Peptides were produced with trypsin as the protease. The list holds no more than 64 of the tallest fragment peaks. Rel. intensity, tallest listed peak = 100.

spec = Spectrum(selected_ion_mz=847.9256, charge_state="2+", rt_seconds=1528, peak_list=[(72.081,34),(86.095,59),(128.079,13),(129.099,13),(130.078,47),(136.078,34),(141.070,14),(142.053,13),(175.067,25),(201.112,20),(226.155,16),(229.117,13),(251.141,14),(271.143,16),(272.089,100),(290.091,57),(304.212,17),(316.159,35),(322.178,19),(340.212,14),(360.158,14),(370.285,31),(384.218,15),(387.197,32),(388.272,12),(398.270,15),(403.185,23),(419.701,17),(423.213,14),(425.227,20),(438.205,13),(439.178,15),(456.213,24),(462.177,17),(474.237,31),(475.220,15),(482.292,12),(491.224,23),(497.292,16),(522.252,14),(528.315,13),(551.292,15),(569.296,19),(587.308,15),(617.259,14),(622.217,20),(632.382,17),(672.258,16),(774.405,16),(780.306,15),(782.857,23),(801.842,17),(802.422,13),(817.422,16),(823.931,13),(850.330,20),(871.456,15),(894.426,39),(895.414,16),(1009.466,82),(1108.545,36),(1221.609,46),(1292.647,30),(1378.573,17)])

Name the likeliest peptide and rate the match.
SSDLALVDMMEDKLK, 90%

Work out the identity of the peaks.
72.081 [imm V] | 86.095 [imm L/I] | 129.099 [y_1-H2O] | 175.067 [b_2] | 229.117 [internal DL] | 272.089 [b_3-H2O] | 290.091 [b_3] | 370.285 [y_3-H2O] | 403.185 [b_4] | 456.213 [b_5-H2O] | 474.237 [b_5] | 569.296 [b_6-H2O] | 587.308 [b_6] | 632.382 [y_5] | 894.426 [y_7] | 895.414 [y_7 isotope] | 1009.466 [y_8] | 1108.545 [y_9] | 1221.609 [y_10] | 1292.647 [y_11]

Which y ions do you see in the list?
y5, y7, y8, y9, y10 and y11.